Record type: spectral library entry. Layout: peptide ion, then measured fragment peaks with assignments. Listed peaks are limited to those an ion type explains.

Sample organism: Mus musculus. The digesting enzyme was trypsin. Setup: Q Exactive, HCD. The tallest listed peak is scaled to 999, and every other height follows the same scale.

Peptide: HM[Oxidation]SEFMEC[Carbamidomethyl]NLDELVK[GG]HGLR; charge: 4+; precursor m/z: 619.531
175.119 | 186 "y1";
201.123 | 250 "internal LD-CO";
217.081 | 57 "internal SE";
229.119 | 80 "internal LD";
261.091 | 59 "internal ME";
275.080 | 122 "internal C[Carbamidomethyl]N";
285.100 | 65 "b2";
288.200 | 65 "y2";
345.225 | 306 "y3";
354.125 | 62 "b3-H2O";
358.158 | 86 "internal LDE";
482.282 | 351 "y4";
501.174 | 362 "b4";
533.308 | 113 "y8^2";
590.825 | 480 "y9^2";
647.367 | 254 "y10^2";
648.244 | 999 "b5";
695.874 | 105 "y11-NH3^2";
704.389 | 337 "y11^2";
715.287 | 74 "b6-CH4SO";
724.425 | 420 "y5";
775.892 | 131 "y12-NH3^2";
779.279 | 421 "b6";
784.402 | 215 "y12^2";
823.488 | 392 "y6";
839.919 | 190 "y13-H2O^2";
848.922 | 93 "y13^2";
908.324 | 254 "b7";
936.572 | 107 "y7";
1065.611 | 109 "y8";
1180.638 | 126 "y9"
Certainty: high

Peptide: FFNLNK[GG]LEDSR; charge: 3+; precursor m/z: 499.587
120.081 | 999 "imm F";
158.093 | 12 "y1-NH3";
175.119 | 48 "y1";
200.139 | 104 "internal NL-CO";
228.134 | 51 "internal NL";
245.124 | 15 "y2-NH3";
262.119 | 53 "internal FN";
262.150 | 420 "y2";
267.149 | 283 "a2";
295.144 | 74 "b2";
356.229 | 13 "internal K[GG]L";
357.186 | 23 "internal NK[GG]";
375.204 | 14 "internal FNL";
377.177 | 112 "y3";
409.186 | 66 "b3";
431.221 | 26 "y6^2";
470.271 | 27 "internal LNK[GG]";
488.208 | 20 "y4-H2O";
506.220 | 271 "y4";
522.272 | 15 "b4";
536.275 | 17 "y8-NH3^2";
544.788 | 45 "y8^2";
584.310 | 22 "internal NLNK[GG]";
600.298 | 13 "internal K[GG]LED";
601.810 | 14 "y9^2";
619.304 | 236 "y5";
675.342 | 18 "y10^2";
861.439 | 71 "y6";
958.463 | 24 "y7-NH3";
975.487 | 76 "y7";
1088.566 | 19 "y8"
Certainty: very high